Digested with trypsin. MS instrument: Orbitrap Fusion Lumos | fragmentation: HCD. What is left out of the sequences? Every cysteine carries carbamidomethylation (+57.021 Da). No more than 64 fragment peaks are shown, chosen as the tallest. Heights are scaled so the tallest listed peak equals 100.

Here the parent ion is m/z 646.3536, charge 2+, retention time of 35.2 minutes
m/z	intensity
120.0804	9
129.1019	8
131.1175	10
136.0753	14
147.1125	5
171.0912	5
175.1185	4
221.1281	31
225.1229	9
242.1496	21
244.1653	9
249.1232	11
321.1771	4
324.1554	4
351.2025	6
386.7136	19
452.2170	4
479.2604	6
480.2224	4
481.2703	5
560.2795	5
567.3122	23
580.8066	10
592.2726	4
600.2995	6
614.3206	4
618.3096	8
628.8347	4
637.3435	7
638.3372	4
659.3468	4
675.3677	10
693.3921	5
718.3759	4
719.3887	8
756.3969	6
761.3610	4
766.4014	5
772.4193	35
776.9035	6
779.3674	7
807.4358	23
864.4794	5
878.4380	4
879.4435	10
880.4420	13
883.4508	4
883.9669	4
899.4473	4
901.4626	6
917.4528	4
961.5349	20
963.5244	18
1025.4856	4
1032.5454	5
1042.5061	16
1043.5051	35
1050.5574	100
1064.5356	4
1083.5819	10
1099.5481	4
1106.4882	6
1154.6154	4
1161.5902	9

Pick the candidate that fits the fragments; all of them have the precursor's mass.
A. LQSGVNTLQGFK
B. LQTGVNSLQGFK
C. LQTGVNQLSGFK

Option A. Matches (b and y ions) = 8 for A, 5 for B and 4 for C.

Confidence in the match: confident
Marked peaks: {"F immonium": 120.0804, "y_1-H2O": 129.1019, "y_1": 147.1125, "b_2-NH3": 225.1229, "b_2": 242.1496, "y_3": 351.2025, "y_4": 479.2604, "y_11-H2O++": 580.8066, "precursor-H2O++": 637.3435, "y_6": 693.3921, "y_7": 807.4358, "y_9": 963.5244, "y_10-H2O": 1032.5454, "y_10": 1050.5574, "y_11-NH3": 1161.5902}
Further peaks fit a co-eluting peptide: KADTTTPTTIDPIHEPPSLPPEPK (4+, m/z 646.34): y_2 244.1653, y_5 567.3122, b_6 618.3096, y_8 864.4794, b_9 917.4528, y_9 961.5349